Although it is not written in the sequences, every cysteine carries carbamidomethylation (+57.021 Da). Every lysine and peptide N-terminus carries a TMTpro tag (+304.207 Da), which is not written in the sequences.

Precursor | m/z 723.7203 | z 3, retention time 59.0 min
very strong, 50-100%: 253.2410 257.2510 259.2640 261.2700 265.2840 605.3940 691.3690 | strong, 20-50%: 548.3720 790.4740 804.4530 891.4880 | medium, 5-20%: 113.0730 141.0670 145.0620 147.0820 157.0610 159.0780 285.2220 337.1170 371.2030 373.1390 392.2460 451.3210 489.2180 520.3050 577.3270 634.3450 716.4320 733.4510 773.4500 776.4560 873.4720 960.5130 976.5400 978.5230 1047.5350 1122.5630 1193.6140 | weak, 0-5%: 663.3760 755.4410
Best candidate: SQGGGLSSSGAGEGQGPK (prob. 99%)
Modified residues: only the fixed ones
Calculated mass: 2168.1319 Da
Precursor error: +3.3 ppm
Bond coverage: 15 of 17
Measured neutral mass: 2168.139 Da
Matched peaks:
392.2460  b1
451.3210  y1
520.3050  b2
548.3720  y2
577.3270  b3
605.3940  y3
634.3450  b4
663.3760  a5
691.3690  b5
716.4320  y4-NH3
733.4510  y4
773.4500  y5-NH3
776.4560  a6
790.4740  y5
804.4530  b6
873.4720  b7-H2O
891.4880  b7
960.5130  b8-H2O
976.5400  y7
978.5230  b8
1047.5350  b9-H2O
1122.5630  b10
1193.6140  b11

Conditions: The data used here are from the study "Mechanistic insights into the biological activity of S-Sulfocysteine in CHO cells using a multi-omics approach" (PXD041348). Sample source (organism): Cricetulus griseus. The proteins were cleaved with trypsin. The instrument was timsTOF Pro.